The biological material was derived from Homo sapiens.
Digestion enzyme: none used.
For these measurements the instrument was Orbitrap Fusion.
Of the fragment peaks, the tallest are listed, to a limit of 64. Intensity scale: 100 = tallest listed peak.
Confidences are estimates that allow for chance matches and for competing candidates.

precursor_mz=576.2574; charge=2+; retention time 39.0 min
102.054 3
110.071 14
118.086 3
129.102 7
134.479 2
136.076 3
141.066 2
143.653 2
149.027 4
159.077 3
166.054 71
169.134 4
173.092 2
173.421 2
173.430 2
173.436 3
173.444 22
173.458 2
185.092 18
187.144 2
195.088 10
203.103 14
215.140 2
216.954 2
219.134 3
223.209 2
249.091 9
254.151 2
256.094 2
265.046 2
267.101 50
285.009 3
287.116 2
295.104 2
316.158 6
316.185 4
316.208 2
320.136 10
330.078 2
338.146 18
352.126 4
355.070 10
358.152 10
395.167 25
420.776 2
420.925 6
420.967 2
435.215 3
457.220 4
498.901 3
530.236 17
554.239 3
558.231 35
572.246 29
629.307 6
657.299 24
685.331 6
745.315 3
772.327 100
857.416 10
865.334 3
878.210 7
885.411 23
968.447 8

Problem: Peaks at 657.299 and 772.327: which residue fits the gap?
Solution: The difference is 115.028, which corresponds to aspartate (D), residue mass 115.027.

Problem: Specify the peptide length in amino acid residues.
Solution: The peptide has 10 residues.

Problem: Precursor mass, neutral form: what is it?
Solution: Subtract 1.00728 from the m/z and multiply the result by 2: 1150.500 Da.

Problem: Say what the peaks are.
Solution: 166.054 = y1; 267.101 = y2; 338.146 = b3; 395.167 = b4; 558.231 = b5; 657.299 = b6; 772.327 = b7; 885.411 = b8; 203.103 = y2-CH4SO; 249.091 = y2-H2O; 316.185 = y3-CH4SO; 320.136 = b3-H2O; 968.447 = b9-H2O; 173.092 = a2; 530.236 = a5; 629.307 = a6; 857.416 = a8; 187.144 = int IT-CO; 195.088 = int HG; 215.140 = int IT; 358.152 = int HGY; 457.220 = int HGYV; 102.054 = immonium E; 110.071 = immonium H; 136.076 = immonium Y

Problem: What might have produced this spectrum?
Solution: AEHGYVDITM(ox) 99%

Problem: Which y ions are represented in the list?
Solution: y1 and y2.